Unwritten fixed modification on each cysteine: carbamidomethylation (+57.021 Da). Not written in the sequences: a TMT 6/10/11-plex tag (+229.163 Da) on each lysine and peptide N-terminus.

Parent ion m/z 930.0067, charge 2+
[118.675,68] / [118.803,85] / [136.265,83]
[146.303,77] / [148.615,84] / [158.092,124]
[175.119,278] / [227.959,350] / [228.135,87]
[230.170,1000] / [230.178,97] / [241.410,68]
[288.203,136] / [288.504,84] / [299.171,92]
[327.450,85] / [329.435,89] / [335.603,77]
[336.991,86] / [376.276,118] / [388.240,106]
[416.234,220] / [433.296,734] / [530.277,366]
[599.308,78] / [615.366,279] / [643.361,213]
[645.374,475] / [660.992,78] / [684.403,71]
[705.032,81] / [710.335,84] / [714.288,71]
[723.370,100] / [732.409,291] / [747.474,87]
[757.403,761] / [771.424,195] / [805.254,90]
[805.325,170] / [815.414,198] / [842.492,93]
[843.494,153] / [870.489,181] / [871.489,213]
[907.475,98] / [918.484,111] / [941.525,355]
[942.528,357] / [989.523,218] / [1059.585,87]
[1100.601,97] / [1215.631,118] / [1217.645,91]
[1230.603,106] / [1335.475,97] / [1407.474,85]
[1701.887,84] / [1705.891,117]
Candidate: GENINIAWSPDGK
Est. probability: 0.99
Elemental formula: C77[13C]8H133N19[15N]2O25
Calculated mass: 1857.9991 Da
Error: -0.1 ppm
Bonds covered: 10 of 12
Protein match: GM21396p (tex, Q8MSF3)
Location: 115-127
Neutral mass: 1857.999 Da
Peak identities: y1 = 376.276, y2 = 433.296, y4 = 645.374, y5 = 732.409, y6 = 918.484, y7 = 989.523, b2 = 416.234, b3 = 530.277, b4 = 643.361, b5 = 757.403, b6 = 870.489, b7 = 941.525, a2 = 388.240, a4 = 615.366, a6 = 842.492, int NIA = 299.171, tag ion = 230.170, b7 iso1 = 942.528

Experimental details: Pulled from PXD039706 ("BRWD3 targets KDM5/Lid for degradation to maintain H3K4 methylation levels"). Sample organism: Drosophila melanogaster. Sample details: material: embryos; time: 18-24 h after egg laying; extract: anti-HA immunoprecipitation; mixed conditions: BRWD3-HA IP and Oregon-R control IP, 3 replicates each. The digest was prepared with trypsin. Acquisition: HCD on Orbitrap Fusion.